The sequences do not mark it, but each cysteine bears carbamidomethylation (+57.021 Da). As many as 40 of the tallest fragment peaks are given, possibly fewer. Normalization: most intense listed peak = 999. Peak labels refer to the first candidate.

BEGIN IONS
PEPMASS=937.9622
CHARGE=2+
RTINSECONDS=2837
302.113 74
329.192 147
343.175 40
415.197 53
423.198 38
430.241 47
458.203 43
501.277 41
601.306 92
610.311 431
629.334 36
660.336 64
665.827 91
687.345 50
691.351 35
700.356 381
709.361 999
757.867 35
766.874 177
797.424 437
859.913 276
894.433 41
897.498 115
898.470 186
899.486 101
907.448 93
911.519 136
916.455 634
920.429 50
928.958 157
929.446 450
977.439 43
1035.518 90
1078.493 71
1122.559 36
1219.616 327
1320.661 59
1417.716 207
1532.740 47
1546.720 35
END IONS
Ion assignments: y3 +PGR at 329.192 | y4 +T at 430.241 | y5 +A at 501.277 | y7 +GA at 629.334 | y9 +PA at 797.424 | y10 +T at 898.470 | y12 +SH at 1122.559 | y13 +P at 1219.616 | y13(2+) at 610.311 | y14 +T at 1320.661 | y15 +P at 1417.716 | y15(2+) at 709.361 | y16 +D at 1532.740 | y16(2+) at 766.874 | y17(2+) +W at 859.913 | b2 +[+43.0058]-IW at 343.175 | b3 +D at 458.203 | b8 at 977.439 | b9 +T at 1078.493 | b15 at 1546.720 | y13-H2O(2+) at 601.306 | y15-H2O(2+) at 700.356 | y16-H2O(2+) at 757.867 | p-H2O(2+) at 928.958 | p-NH3(2+) at 929.446 | internal WD at 302.113 | internal TPSH at 423.198
Candidates:
1. [+43.0058]-IWDPTPSHTPAGAATPGR: high, 99%
Chemical formula: C82H123N25O26
Explained intensity: 76%
Bonds covered: 12 of 17
Protein: Splicing factor 3B subunit 1 (SF3B1, O75533)
Location: 253-270
Organism: Homo sapiens
Stretches of unproven order: S7-H8, P10-A11, G12-A13, P16-R18

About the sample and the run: The sample is from Homo sapiens. The sample: strain: BT-474; material: cultured breast cancer cells; extract: full proteome, hydrophilic strong anion exchange fractionation; fraction: 5. Digestion of the proteins employed trypsin. Fragmentation by HCD.